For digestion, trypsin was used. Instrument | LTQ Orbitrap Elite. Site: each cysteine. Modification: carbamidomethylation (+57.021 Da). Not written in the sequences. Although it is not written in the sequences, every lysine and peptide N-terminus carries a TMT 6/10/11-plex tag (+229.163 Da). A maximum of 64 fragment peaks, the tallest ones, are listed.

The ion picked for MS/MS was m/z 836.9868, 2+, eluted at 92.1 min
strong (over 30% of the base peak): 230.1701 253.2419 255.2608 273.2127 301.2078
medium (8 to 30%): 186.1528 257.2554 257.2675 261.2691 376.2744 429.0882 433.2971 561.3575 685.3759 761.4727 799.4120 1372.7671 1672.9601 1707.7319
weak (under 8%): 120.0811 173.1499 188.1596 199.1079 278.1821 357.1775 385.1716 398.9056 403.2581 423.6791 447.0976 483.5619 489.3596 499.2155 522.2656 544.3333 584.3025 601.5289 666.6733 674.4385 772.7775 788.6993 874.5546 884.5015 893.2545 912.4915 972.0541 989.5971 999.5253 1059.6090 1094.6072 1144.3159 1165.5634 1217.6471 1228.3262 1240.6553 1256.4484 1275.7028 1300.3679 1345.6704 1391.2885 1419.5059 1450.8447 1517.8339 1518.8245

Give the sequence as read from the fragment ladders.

Given a precursor m/z of 836.9868 and a charge of 2+, the neutral mass equals 1671.959 Da.

y series | from C-terminus | start H2O + H+ (19.018):
y1 376.2744: +357.2566 = K(+229.16)
y2 433.2971: +57.0227 = G
y3 561.3575: +128.0604 = Q
y4 674.4385: +113.0810 = L/I
y5 761.4727: +87.0342 = S
y6 874.5546: +113.0819 = L/I
y 1275.7028: +401.1482 = a gap (residues unknown)
y 1372.7671: +97.0643 = P
Step from the final y ion to the whole peptide (MH+): 300.20 = A with the terminal +229.16

Stepping through the b ions from the N-terminus, beginning from a proton (1.007):
b1 301.2078: +300.2005 = A with the terminal +229.16
b 685.3759: +384.1681 = a gap (residues unknown)
b 799.4120: +114.0361 = N
b 912.4915: +113.0795 = L/I
b 999.5253: +87.0338 = S
b 1240.6553: +241.1300 = a gap that could be L/I + Q
Gap between the last b ion and the whole peptide (MH+, less water): 414.30 = a gap (residues unknown)

Given the precursor mass, the b ion at 685.3759 and the y ion at 1275.7028 break bonds that are 287.11 apart: a gap (residues unknown)

Combined: AP<287.11>NLSLQGK. These steps give only the mass of each gap. Leu and Ile weigh the same, so both are written L.

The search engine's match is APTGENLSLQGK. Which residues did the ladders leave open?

TGE accounts for the 287.11 gap (calc. 287.112).
Whole peptide: calculated 1671.956 Da, measured 1671.959.

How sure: confident
Peak labels: y1 (376.2744) | y2 (433.2971) | y3 (561.3575) | y4 (674.4385) | y5 (761.4727) | y6 (874.5546) | y10 (1275.7028) | y11 (1372.7671) | b1 (301.2078) | b5 (685.3759) | b6 (799.4120) | b7 (912.4915) | b8 (999.5253) | b10 (1240.6553) | y3-NH3 (544.3333) | b9-H2O (1094.6072) | a1 (273.2127) | a7 (884.5015) | parent (1672.9601) | int(ENL) (357.1775) | int(PTGE) (385.1716) | int(PTGEN) (499.2155) | tag ion (230.1701)